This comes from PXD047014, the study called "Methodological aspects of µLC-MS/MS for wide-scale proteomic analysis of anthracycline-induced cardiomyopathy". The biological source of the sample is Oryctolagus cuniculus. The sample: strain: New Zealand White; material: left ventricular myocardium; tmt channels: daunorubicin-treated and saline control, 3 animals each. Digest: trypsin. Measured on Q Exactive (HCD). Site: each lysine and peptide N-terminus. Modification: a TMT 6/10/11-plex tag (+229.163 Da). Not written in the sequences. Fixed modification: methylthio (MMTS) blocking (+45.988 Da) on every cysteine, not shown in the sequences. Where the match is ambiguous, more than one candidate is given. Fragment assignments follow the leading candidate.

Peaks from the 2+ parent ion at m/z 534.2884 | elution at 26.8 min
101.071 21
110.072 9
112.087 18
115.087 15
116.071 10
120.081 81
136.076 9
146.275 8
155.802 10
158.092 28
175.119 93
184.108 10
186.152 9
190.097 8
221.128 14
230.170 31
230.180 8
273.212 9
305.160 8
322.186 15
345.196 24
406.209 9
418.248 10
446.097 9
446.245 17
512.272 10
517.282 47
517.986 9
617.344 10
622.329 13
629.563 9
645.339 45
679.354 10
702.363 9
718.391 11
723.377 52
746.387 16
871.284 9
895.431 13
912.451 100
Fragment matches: 175.119 [y1], 322.186 [y2], 622.329 [y5], 723.377 [y6], 345.196 [b1], 446.245 [b2], 517.282 [b3], 645.339 [b4], 746.387 [b5], 158.092 [y1-NH3], 305.160 [y2-NH3], 406.209 [y3-NH3], 418.248 [a2], 617.344 [a4], 718.391 [a5], 101.071 [immonium Q], 112.087 [immonium R-NH3], 120.081 [immonium F], 230.170 [cleaved tag]
Match: DTAQTFR
Assignment confidence: 0.99
Competing matches: none found
Monoisotopic mass: 1066.5610 Da | Error: +1.2 ppm | Backbone bonds with an ion: 6 of 6 | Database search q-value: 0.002 | Precursor neutral mass: 1066.562 Da